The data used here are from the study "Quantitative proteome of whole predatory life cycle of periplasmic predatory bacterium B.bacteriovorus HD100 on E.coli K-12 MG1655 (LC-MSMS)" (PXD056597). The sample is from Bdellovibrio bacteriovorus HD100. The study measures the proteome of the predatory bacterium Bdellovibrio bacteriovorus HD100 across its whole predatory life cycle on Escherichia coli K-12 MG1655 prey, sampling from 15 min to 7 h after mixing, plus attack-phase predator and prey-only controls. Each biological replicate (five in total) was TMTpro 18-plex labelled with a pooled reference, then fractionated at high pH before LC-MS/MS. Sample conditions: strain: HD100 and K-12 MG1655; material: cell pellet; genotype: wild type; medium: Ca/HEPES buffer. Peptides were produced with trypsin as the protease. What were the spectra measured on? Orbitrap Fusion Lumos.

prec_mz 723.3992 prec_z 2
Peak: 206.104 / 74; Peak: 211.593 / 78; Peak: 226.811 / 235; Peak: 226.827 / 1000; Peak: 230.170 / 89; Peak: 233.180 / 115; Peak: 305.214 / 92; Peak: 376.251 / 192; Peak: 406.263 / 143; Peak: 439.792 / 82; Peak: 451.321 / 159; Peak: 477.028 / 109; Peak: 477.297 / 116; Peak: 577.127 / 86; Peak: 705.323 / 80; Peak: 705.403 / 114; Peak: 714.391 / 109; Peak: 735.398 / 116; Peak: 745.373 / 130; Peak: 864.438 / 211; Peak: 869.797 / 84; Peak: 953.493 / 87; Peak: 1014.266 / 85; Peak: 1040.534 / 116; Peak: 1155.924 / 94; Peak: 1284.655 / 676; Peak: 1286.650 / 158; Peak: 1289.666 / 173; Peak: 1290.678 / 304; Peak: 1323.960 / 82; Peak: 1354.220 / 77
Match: (tmtpro)-TSNGAEMK(tmtpro)
Confidence: 98%
Modified residues: a TMTpro tag on the N-terminus and a TMTpro tag on K8
Elemental formula: C48[13C]14H106N12[15N]4O20S
Precursor error: -0.2 ppm
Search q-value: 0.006
Protein match: Transcriptional regulator, AraC family (araC, Q6MPN7)
Organism: Bdellovibrio bacteriovorus
Precursor neutral mass: 1444.784 Da
Residues whose order the peaks leave open: N3-A5
Peak identities:
Peak: 206.104 / 74 none; Peak: 211.593 / 78 none; Peak: 226.811 / 235 none; Peak: 226.827 / 1000 none; Peak: 230.170 / 89 none; Peak: 233.180 / 115 none; Peak: 305.214 / 92 intact tag; Peak: 376.251 / 192 none; Peak: 406.263 / 143 b_1; Peak: 439.792 / 82 none; Peak: 451.321 / 159 y_1; Peak: 477.028 / 109 none; Peak: 477.297 / 116 none; Peak: 577.127 / 86 none; Peak: 705.323 / 80 none; Peak: 705.403 / 114 none; Peak: 714.391 / 109 p-H2O²⁺; Peak: 735.398 / 116 b_5; Peak: 745.373 / 130 none; Peak: 864.438 / 211 b_6; Peak: 869.797 / 84 none; Peak: 953.493 / 87 y_6; Peak: 1014.266 / 85 none; Peak: 1040.534 / 116 y_7; Peak: 1155.924 / 94 none; Peak: 1284.655 / 676 none; Peak: 1286.650 / 158 none; Peak: 1289.666 / 173 none; Peak: 1290.678 / 304 none; Peak: 1323.960 / 82 none; Peak: 1354.220 / 77 none